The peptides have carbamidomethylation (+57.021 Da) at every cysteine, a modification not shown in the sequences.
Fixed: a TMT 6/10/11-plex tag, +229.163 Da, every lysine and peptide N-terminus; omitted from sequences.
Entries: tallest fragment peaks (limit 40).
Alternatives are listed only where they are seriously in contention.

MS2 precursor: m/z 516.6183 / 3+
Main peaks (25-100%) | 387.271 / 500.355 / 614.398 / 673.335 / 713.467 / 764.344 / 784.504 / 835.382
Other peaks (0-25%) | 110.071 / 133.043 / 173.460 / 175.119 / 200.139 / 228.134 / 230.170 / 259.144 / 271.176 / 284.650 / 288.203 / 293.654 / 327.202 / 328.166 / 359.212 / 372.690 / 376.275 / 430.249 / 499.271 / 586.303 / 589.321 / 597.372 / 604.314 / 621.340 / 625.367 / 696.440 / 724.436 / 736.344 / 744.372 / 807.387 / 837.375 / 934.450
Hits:
  EASSCAVNLVLR | 99%
Mods: only the fixed ones; Bonds covered: 10 of 11; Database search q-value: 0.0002; Protein match: STE20/SPS1-related proline-alanine-rich protein kinase (STK39, Q9UEW8); Protein positions: 446-457; Measured neutral mass: 1546.833 Da; Stretches of unproven order: none
Fragment assignments: y1 (175.119); y2 (288.203); y3 (387.271); y4 (500.355); y5 (614.398); y6 (713.467); y7 (784.504); b1 (359.212); b2 (430.249); b4 (604.314); b5 (764.344); b6 (835.382); b7 (934.450); y2-17 (271.176); y5-17 (597.372); y6-17 (696.440); b3-18 (499.271); b4-18 (586.303); a5 (736.344); a6 (807.387); int NL-28 (200.139); int NL (228.134); int VNL (327.202); imm. C(cam) (133.043); cleaved tag (230.170)

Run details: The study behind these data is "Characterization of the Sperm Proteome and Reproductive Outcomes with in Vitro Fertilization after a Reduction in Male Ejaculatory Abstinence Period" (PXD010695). Sample from Homo sapiens. The sample: material: sperm from semen; clinical group: normal. Cleaved with trypsin. Fragmentation: HCD; instrument: Orbitrap Fusion.